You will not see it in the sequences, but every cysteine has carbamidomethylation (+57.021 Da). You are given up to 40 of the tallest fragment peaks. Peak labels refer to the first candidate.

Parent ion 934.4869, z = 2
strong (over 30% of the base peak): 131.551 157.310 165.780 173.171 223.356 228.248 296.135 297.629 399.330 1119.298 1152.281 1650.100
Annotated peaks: 296.135 is b3+
Call: AHSSVRLDVFAPEHFR (prob. 60%) / another sequence or form (prob. 40%)
Neutral mass: 1866.959 Da

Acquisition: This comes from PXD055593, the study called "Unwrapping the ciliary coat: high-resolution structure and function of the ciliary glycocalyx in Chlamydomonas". Organism of origin: Chlamydomonas reinhardtii. Recorded for this sample: strain: M32; genotype: wild type; material: isolated cilia. The protease used was trypsin. Instrument: Q Exactive HF; fragmentation: HCD.